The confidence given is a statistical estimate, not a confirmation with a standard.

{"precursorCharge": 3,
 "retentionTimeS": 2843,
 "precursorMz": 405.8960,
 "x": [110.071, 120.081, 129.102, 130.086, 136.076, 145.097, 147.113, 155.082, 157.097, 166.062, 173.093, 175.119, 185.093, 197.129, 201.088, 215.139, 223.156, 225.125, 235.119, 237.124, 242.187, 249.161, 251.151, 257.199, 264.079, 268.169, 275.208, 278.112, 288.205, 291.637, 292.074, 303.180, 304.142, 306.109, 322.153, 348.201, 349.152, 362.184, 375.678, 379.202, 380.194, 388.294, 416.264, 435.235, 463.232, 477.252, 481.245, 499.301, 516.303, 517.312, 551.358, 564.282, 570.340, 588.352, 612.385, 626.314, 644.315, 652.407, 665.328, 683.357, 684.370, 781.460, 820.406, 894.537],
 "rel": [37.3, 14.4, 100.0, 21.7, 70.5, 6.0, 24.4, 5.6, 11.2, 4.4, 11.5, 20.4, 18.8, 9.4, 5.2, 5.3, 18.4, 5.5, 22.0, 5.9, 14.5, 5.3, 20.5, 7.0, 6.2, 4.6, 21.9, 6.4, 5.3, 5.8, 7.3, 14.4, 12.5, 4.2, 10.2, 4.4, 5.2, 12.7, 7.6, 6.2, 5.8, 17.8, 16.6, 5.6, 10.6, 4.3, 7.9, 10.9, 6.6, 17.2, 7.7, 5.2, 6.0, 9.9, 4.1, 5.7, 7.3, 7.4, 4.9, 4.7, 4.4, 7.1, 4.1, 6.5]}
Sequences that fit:
1. SPHIETYLKK: near certain
PTMs: none | Formula: C56H90N14O16 | Explained intensity: 55% | From protein: Nucleolar GTP-binding protein 2 (GNL2, Q13823) | Location: 234-243
Explained peaks: 110.07 Imm-H, 129.10 y1-H2O+, 130.09 y1-NH3+, 136.08 Imm-Y, 147.11 y1+, 157.10 a2+, 185.09 b2+, 257.20 y2-H2O+, 275.21 y2+, 304.14 b3-H2O+, 322.15 b3+, 362.18 int HIE-H2O, 380.19 int HIE, 388.29 y3+, 435.24 b4+, 477.25 int PHIE, 481.25 int HIET, 516.30 y8++, 551.36 y4+, 564.28 b5+, 652.41 y5+, 665.33 b6+, 781.46 y6+, 894.54 y7+

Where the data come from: Biological source: Homo sapiens. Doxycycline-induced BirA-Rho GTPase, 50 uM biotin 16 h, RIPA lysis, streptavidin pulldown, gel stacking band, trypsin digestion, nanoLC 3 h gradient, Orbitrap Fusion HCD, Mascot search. Experimental condition: material: immortalized podocytes, streptavidin pulldown; treatment: BioID bait Cdc42; genotype: wild type. Protease used: trypsin. Instrument = Orbitrap Fusion.